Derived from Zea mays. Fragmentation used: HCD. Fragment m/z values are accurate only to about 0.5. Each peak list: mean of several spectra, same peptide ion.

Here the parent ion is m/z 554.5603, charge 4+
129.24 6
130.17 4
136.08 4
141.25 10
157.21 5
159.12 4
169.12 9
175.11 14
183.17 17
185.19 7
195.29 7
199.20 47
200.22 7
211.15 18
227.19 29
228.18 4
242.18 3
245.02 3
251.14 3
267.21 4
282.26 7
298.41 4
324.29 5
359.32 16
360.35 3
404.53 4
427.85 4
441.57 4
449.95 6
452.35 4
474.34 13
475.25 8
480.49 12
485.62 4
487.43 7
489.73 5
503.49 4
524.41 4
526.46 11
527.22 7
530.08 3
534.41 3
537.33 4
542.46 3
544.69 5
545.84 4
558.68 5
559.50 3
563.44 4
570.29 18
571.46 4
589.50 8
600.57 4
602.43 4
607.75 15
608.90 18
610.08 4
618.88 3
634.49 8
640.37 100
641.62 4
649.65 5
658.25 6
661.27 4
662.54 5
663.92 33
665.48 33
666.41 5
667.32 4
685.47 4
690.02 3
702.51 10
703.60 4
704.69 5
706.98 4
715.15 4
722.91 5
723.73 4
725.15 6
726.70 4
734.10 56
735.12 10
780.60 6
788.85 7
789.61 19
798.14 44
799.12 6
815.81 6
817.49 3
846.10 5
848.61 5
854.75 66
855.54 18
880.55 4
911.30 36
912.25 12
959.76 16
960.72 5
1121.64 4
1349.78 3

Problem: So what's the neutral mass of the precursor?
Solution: 2214.212 Da, found by subtracting 1.00728 from the m/z and multiplying the difference by 4.

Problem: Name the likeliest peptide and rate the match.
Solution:
1. LLAPLLQHLQDRDLDDALR - very high

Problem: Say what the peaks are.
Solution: {"157.21": "y1-H2O", "175.11": "y1", "199.20": "a2", "227.19": "b2", "298.41": "b3", "359.32": "y3", "360.35": "y3 iso1", "474.34": "y4", "480.49": "a5", "570.29": "y14+++", "589.50": "y5", "607.75": "y15+++", "608.90": "y10++", "640.37": "y16+++", "663.92": "y17+++", "665.48": "y11++", "702.51": "y6", "703.60": "y6 iso1", "734.10": "y12++", "798.14": "y13++", "817.49": "y7", "854.75": "y14++", "911.30": "y15++", "959.76": "y16++"}

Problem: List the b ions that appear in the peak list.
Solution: b2 and b3.